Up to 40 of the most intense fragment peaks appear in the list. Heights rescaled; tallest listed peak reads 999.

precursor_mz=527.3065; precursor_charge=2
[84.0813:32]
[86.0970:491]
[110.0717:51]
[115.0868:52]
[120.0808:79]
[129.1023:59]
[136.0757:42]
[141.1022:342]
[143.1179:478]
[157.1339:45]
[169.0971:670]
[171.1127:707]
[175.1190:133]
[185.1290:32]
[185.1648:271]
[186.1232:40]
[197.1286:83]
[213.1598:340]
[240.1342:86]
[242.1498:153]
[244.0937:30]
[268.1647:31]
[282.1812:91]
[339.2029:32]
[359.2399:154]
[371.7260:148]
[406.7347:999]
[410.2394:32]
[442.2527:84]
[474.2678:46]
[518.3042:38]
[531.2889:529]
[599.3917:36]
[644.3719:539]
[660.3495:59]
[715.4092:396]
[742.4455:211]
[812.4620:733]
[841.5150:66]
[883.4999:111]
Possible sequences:
1. GLAPAIGDALR 99%
Mods: none
Elemental formula: C46H80N14O14
Theoretical neutral mass: 1052.5978 Da
Error: +0.6 ppm
Explained intensity: 81%
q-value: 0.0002
Order taken from the database: G1-L2, A9-L10
Peak identities:
Imm-L/I	86.10
internal AP-CO	141.10
a2+	143.12
internal LA-CO	157.13
internal AP	169.10
b2+	171.11
y1+	175.12
internal LA	185.13
internal APA	240.13
b3+	242.15
internal GDA	244.09
internal LAP	282.18
b4+	339.20
y3+	359.24
y8++	406.73
b5+	410.24
y9++	442.25
y4+	474.27
precursor-H2O++	518.30
y5+	531.29
y6+	644.37
y7+	715.41
y8+	812.46
y9+	883.50

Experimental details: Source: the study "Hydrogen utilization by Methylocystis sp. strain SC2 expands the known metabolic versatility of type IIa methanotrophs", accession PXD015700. Origin (species): Methylocystis hydrogenophila. The sample: strain: SC2; material: cells. Protein digestion was performed with trypsin. Instrument | Q Exactive.